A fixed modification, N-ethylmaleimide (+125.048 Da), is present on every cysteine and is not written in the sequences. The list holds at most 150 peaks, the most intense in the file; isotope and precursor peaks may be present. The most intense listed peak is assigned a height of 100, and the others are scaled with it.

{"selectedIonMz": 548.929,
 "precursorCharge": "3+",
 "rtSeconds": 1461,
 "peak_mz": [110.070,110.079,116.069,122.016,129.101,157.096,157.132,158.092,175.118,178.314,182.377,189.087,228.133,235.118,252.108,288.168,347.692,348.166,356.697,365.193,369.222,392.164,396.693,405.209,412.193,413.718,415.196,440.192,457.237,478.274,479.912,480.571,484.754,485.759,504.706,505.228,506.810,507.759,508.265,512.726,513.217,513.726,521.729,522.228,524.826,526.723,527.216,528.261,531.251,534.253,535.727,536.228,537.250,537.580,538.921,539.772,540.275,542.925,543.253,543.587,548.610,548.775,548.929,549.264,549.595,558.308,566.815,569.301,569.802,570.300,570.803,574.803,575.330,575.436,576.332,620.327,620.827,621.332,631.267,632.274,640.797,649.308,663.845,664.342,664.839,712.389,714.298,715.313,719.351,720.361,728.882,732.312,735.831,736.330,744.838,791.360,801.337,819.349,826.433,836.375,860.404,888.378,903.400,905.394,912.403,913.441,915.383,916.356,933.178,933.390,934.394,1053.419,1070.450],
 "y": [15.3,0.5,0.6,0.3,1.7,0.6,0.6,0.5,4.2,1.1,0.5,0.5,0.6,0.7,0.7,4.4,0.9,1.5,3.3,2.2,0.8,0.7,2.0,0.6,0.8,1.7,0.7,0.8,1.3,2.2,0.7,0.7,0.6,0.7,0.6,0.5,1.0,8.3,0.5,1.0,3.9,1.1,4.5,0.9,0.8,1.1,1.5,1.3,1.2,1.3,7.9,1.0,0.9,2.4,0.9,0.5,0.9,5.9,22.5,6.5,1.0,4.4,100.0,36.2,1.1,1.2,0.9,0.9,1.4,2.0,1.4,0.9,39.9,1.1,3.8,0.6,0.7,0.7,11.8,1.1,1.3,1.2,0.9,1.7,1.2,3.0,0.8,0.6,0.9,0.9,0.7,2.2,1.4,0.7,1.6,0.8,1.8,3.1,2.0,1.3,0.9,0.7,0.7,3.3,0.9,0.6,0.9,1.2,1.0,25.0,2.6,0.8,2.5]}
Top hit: REETDTSNHPLW[+3.9949]R, high, 90%
Modifications: oxidation to kynurenine on W12 | Formula: C68H105N23O25 | Share of listed intensity explained: 83% | Cleavages seen: 10 of 12 | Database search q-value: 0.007 | Observed mass: 1643.765 Da
Matched peaks: 110.070 immonium H, 158.092 y1-NH3, 175.118 y1, 189.087 int(TS), 235.118 int(HP), 252.108 int(NH), 288.168 y4++, 348.166 y2-NH3, 356.697 y5++, 365.193 y2, 405.209 y6-NH3++, 413.718 y6++, 415.196 b3, 440.192 int(TSNH), 457.237 y7++, 478.274 y3, 507.759 y8++, 508.265 y8++ isotope, 526.723 b9-H2O++, 527.216 b9-NH3++, 535.727 b9++, 536.228 b9++ isotope, 542.925 parent-H2O+++, 543.253 parent-NH3+++, 543.587 parent-NH3+++ isotope, 548.929 parent+++, 549.264 parent+++ isotope, 549.595 parent+++ 2nd isotope, 558.308 y4-NH3, 575.330 y4, 576.332 y4 isotope, 631.267 b5, 632.274 b5 isotope, 640.797 b11++, 712.389 y5, 714.298 b6-H2O, 732.312 b6, 735.831 b12++, 736.330 b12++ isotope, 744.838 y12++, 801.337 b7-H2O, 819.349 b7, 826.433 y6, 905.394 a8, 915.383 b8-H2O, 916.356 b8-NH3, 933.390 b8, 934.394 b8 isotope, 1053.419 b9-NH3, 1070.450 b9

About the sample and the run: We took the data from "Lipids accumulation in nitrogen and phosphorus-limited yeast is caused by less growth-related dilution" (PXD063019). The study's record names Yarrowia lipolytica and Rhodotorula toruloides. Digest: trypsin. Ions fragmented via HCD.